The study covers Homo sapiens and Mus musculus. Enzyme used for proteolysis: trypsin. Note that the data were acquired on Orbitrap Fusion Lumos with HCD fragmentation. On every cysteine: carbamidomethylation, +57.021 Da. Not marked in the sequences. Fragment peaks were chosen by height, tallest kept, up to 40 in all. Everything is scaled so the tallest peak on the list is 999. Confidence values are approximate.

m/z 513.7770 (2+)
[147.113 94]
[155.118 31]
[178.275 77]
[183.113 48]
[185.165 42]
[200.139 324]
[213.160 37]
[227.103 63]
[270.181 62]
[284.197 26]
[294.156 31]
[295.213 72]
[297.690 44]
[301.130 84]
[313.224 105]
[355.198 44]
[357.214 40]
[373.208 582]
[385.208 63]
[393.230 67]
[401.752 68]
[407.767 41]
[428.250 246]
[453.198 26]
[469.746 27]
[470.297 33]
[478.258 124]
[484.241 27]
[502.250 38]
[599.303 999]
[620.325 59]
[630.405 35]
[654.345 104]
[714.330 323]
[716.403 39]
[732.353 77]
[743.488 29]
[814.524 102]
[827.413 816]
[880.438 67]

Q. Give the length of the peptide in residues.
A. Its length is 9 residues.

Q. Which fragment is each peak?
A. [(147.113, "y1"), (373.208, "y3"), (502.250, "y4"), (599.303, "y5"), (714.330, "y6"), (827.413, "y7"), (478.258, "y8^2"), (200.139, "b2"), (313.224, "b3"), (428.250, "b4"), (654.345, "b6"), (880.438, "b8"), (355.198, "y3-H2O"), (484.241, "y4-H2O"), (469.746, "y8-NH3^2"), (183.113, "b2-NH3"), (295.213, "b3-H2O"), (227.103, "internal PE"), (357.214, "internal KLD"), (453.198, "internal PEPE")]

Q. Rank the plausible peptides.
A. AKLDPEPEK, probability 0.99

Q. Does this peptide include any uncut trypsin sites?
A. missed=1; after K2.

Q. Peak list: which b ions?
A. b2, b3, b4, b6 and b8.

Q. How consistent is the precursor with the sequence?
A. Using the theoretical m/z of 513.7769, one obtains an error of +0.1 ppm.

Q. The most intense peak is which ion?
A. That's y5 at m/z 599.303, in other words the last 5 residues (PEPEK), charge 1+.